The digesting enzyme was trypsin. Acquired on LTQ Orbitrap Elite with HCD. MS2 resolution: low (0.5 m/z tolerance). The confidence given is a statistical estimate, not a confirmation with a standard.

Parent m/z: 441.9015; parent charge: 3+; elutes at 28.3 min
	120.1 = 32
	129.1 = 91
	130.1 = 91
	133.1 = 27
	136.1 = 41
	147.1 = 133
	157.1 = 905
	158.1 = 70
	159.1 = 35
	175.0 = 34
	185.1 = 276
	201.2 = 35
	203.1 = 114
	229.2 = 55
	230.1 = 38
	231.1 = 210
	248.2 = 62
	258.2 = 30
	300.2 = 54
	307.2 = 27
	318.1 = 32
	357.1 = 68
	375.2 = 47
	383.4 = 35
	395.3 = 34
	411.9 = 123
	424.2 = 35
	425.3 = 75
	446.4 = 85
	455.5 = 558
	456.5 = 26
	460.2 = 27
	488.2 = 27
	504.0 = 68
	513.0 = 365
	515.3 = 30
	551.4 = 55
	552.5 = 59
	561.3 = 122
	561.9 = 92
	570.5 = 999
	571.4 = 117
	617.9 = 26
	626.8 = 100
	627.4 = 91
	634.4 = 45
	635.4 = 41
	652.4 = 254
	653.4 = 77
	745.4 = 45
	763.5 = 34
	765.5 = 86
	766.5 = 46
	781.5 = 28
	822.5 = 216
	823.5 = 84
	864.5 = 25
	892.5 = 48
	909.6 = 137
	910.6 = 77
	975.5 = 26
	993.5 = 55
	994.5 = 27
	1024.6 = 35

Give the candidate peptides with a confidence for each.
- ALDDSGLTRFTK (confidence 99%)

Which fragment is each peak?
120.1  imm F
129.1  y(1)-18
147.1  y(1)
157.1  a(2)
185.1  b(2)
231.1  y(2)-17
248.2  y(2)
300.2  b(3)
383.4  y(6)^2+
395.3  y(3)
411.9  y(7)^2+
446.4  y(8)-18^2+
455.5  y(8)^2+
513.0  y(9)^2+
551.4  y(4)
561.3  y(10)-18^2+
570.5  y(10)^2+
626.8  y(11)^2+
634.4  y(5)-18
652.4  y(5)
653.4  y(5) isotope
765.5  y(6)
766.5  y(6) isotope
822.5  y(7)
823.5  y(7) isotope
892.5  y(8)-17
909.6  y(8)
910.6  y(8) isotope
1024.6  y(9)

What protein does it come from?
ABC transporter related (Ccel_3262, B8I0Z5, Ruminiclostridium cellulolyticum), residues 248 to 259.

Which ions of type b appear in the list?
b2 and b3.

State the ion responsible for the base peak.
m/z 570.5 is labelled y(10)^2+, which refers to the last 10 residues (DDSGLTRFTK), charge 2+.